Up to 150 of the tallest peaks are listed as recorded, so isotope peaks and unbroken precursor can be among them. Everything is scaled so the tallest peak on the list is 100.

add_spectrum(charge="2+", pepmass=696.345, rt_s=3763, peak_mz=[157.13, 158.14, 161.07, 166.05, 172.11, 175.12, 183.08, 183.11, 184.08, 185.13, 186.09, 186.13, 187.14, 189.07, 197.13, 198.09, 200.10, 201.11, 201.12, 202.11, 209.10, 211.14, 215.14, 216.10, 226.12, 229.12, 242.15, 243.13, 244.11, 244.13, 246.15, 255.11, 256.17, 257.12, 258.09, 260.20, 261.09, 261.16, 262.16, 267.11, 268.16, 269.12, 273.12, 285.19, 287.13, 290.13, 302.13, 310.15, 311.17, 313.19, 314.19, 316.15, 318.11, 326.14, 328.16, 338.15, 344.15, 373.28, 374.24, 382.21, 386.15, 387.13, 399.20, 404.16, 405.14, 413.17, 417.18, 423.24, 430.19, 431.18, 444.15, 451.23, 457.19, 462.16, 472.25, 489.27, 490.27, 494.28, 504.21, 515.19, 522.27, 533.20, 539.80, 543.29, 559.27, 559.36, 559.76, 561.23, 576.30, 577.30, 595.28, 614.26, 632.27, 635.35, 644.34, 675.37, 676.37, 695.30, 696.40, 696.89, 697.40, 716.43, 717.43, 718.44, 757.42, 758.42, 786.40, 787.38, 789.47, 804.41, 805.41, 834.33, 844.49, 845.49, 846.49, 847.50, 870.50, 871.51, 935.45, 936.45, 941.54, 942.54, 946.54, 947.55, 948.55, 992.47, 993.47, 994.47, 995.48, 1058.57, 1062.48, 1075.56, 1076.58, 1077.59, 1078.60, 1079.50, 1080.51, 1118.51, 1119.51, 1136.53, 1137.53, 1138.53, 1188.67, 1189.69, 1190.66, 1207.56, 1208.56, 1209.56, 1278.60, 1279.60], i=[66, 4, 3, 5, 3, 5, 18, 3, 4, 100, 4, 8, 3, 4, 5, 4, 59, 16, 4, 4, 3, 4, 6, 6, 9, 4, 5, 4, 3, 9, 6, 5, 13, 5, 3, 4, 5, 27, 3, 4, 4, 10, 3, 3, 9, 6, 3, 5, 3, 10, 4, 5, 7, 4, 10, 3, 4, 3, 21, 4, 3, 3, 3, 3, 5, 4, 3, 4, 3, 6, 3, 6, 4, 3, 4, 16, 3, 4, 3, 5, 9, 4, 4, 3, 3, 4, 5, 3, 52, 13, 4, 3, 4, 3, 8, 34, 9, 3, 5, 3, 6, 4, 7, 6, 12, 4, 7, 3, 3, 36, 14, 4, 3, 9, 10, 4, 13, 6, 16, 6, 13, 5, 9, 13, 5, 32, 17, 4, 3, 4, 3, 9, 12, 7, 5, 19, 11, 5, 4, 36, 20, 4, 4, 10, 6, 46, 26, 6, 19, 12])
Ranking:
#1 IAAGSGMEVSDLNK: 99%
Molecular formula: C57H98N16O22S | Calculated monoisotopic mass: 1390.6762 Da | Bonds covered: 12 of 13 | Source protein: Signal recognition particle protein (ffh, Q5LNF9) | Location: 403-416 | Organism: Ruegeria pomeroyi | Neutral mass: 1390.675 Da
Ion assignments:
* 157.13 = a2
* 158.14 = a2 isotope
* 161.07 = internal GM-CO
* 185.13 = b2
* 186.13 = b2 isotope
* 189.07 = internal GM
* 198.09 = internal AGS-H2O
* 200.10 = internal AAG
* 201.11 = internal AAG isotope
* 201.12 = internal EV-CO
* 202.11 = internal AAG 2nd isotope
* 216.10 = internal AGS
* 229.12 = internal EV
* 244.13 = y2-NH3
* 256.17 = b3
* 261.09 = internal ME
* 261.16 = y2
* 262.16 = y2 isotope
* 273.12 = internal AGSG
* 285.19 = a4
* 287.13 = internal AAGS
* 302.13 = internal VSD
* 313.19 = b4
* 314.19 = b4 isotope
* 316.15 = internal EVS
* 318.11 = internal GME
* 374.24 = y3
* 382.21 = b5-H2O
* 405.14 = internal SGME
* 417.18 = internal GMEV
* 430.19 = internal SDLN
* 431.18 = internal EVSD
* 489.27 = y4
* 490.27 = y4 isotope
* 559.27 = y5-NH3
* 559.76 = y11-H2O 2+
* 576.30 = y5
* 577.30 = y5 isotope
* 595.28 = y12-H2O 2+
* 675.37 = y6
* 676.37 = y6 isotope
* 786.40 = y7-H2O
* 787.38 = y7-NH3
* 804.41 = y7
* 805.41 = y7 isotope
* 935.45 = y8
* 936.45 = y8 isotope
* 992.47 = y9
* 993.47 = y9 isotope
* 994.47 = y9 2nd isotope
* 995.48 = y9 3rd isotope
* 1062.48 = y10-NH3
* 1079.50 = y10
* 1080.51 = y10 isotope
* 1118.51 = y11-H2O
* 1136.53 = y11
* 1137.53 = y11 isotope
* 1138.53 = y11 2nd isotope
* 1207.56 = y12
* 1208.56 = y12 isotope
* 1209.56 = y12 2nd isotope
* 1278.60 = y13
* 1279.60 = y13 isotope

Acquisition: Organisms in this study: Alteromonas macleodii and Ruegeria pomeroyi DSS-3. Sample details: strain: DSS-3; material: cells; medium: glucose + acetate. Peptides were produced with trypsin as the protease. Tandem mass spectra were obtained on Orbitrap Fusion.